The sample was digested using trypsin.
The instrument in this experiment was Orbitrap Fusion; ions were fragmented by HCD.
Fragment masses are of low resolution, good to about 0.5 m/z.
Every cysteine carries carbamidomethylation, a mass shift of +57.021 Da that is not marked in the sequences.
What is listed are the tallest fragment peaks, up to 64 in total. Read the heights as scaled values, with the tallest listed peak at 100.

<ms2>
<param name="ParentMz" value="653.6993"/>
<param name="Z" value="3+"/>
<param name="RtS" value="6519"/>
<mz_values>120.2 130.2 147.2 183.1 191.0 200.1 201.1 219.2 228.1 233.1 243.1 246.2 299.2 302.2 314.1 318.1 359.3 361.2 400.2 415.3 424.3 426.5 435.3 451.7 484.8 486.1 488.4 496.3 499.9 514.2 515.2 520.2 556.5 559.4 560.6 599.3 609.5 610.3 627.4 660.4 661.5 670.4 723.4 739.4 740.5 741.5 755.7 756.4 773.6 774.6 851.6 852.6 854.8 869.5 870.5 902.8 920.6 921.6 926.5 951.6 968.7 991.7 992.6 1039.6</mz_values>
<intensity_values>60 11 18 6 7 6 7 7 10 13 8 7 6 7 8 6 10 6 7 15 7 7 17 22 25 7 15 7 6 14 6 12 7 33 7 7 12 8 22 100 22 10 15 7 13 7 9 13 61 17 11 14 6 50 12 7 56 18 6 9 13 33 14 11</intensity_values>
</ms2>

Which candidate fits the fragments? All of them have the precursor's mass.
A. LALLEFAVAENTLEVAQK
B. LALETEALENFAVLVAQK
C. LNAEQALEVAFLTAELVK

C, peptide LNAEQALEVAFLTAELVK.

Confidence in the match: 99%
Peak identities: 120.2: immonium F | 130.2: y1-NH3 | 147.2: y1 | 200.1: a2 | 228.1: b2 | 246.2: y2 | 299.2: b3 | 359.3: y3 | 435.3: b8^2 | 484.8: b9^2 | 488.4: y4 | 496.3: y9^2 | 520.2: b10^2 | 556.5: b5 | 559.4: y5 | 627.4: b6 | 660.4: y6 | 661.5: y6 isotope | 723.4: b7-NH3 | 740.5: b7 | 741.5: b7 isotope | 756.4: y7-NH3 | 773.6: y7 | 774.6: y7 isotope | 852.6: b8-NH3 | 869.5: b8 | 870.5: b8 isotope | 920.6: y8 | 921.6: y8 isotope | 951.6: b9-NH3 | 968.7: b9 | 991.7: y9 | 992.6: y9 isotope | 1039.6: b10